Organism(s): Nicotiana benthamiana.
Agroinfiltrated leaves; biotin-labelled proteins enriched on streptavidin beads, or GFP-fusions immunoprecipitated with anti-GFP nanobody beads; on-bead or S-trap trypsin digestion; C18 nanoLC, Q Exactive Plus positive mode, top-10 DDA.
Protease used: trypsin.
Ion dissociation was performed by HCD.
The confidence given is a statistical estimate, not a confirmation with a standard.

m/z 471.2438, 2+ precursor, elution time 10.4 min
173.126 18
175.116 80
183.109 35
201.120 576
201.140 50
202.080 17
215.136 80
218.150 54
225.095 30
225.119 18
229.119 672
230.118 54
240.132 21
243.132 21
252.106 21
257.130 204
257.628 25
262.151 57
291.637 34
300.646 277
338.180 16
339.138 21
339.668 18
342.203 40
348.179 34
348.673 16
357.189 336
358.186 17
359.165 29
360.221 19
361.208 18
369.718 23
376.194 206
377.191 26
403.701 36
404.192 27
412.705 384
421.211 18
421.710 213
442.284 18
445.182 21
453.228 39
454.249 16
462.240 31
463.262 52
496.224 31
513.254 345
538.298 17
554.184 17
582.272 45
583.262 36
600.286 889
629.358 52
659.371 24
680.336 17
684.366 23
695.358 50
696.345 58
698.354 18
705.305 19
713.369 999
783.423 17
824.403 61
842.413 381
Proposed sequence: VELSHNSR
Conf.: very strong, 99%
Modified residues: none; Calculated mass: 940.4726 Da; Mass error: +0.4 ppm; Explained intensity: 76%; Neutral mass: 940.473 Da; Stretches of unproven order: S7-R8
Annotated peaks:
y2 +SR: 262.151
y3 +N: 376.194
y4 +H: 513.254
y4^2: 257.130
y5 +S: 600.286
y5^2: 300.646
y6 +L: 713.369
y6^2: 357.189
y7 +E: 842.413
y7^2: 421.710
b2 +VE: 229.119
b3 +L: 342.203
b6 +SHN: 680.336
y3-18: 358.186
y3-17: 359.165
y4-17: 496.224
y5-18: 582.272
y5-17: 583.262
y6-18: 695.358
y6-17: 696.345
y6-18^2: 348.179
y6-17^2: 348.673
y7-18: 824.403
y7-18^2: 412.705
p-18^2: 462.240
internal LSH: 338.180